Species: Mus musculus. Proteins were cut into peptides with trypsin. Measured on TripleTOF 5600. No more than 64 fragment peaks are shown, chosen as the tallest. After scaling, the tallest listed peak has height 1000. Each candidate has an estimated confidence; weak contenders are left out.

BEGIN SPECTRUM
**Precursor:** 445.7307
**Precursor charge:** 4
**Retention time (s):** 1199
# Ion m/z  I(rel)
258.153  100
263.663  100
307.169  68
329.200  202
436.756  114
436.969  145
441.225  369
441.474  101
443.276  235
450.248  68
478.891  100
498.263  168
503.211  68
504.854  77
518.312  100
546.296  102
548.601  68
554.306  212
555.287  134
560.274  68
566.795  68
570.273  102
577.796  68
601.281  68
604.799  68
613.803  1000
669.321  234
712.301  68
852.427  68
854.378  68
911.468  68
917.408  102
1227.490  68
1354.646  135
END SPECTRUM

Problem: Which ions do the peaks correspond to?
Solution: 498.263: y4, 555.287: y5 +G, 852.427: y8 +PEA, 613.803: y11++ +SMR, 1354.646: y12 +Q, 258.153: b2 +TR, 329.200: b3 +A, 554.306: b5 +PQ, 577.796: b10++, 669.321: y12-NH3++, 911.468: b8-NH3, 604.799: b11-NH3++, 441.225: p-H2O++++, 441.474: p-NH3++++

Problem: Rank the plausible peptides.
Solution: TRAPQSMRPEAGPREP
Match confidence: 99%
Close rivals: nothing close

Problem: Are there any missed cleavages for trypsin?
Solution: Yes; the enzyme missed 2, after R2 and R14.